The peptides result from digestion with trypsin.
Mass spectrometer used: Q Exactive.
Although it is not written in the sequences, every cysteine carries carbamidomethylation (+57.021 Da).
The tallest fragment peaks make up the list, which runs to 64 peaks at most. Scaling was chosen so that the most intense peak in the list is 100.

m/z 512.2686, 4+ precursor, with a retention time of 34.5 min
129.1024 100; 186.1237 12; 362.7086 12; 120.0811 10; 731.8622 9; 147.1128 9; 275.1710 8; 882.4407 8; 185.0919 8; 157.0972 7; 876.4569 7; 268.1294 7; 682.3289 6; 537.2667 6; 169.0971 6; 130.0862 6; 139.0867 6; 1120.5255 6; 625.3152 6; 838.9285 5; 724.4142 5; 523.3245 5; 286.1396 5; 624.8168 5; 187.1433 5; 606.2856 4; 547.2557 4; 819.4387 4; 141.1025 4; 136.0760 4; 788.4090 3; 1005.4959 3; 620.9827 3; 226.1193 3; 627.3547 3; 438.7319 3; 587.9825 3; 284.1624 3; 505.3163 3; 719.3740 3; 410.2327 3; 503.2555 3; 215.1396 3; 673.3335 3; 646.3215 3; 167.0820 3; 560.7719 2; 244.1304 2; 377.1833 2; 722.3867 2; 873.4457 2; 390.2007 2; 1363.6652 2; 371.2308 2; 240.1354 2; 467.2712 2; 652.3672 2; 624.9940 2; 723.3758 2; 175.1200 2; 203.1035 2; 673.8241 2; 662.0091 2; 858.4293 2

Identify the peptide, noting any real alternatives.
#1 GKPSTIVDKDEGPGKFDGAK | confident

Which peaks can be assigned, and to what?
F immonium: 120.0811
y1-18: 129.1024
y1-17: 130.0862
y1: 147.1128
b2-17: 169.0971
b2: 186.1237
internal PST-18: 268.1294
y3: 275.1710
b6-17^2: 284.1624
internal PST: 286.1396
y4: 390.2007
y9^2: 438.7319
y10^2: 503.2555
y5: 537.2667
y11^2: 560.7719
y18^3: 620.9827
y12^2: 624.8168
y12^2 13C: 625.3152
y13^2: 682.3289
y7: 722.3867
y14^2: 731.8622
y15^2: 788.4090
y8: 819.4387
y16^2: 838.9285
y17-18^2: 873.4457
y9: 876.4569
y17^2: 882.4407
y10: 1005.4959
y11: 1120.5255

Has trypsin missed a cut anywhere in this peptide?
It contains 2, located after K9 and K15.

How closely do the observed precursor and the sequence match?
From the calculated m/z, 512.2680, an error of +1.2 ppm follows.

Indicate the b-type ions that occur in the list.
b2.

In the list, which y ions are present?
y1, y3, y4, y5, y7, y8, y9, y10, y11, y12, y13, y14, y15, y16, y17 and y18.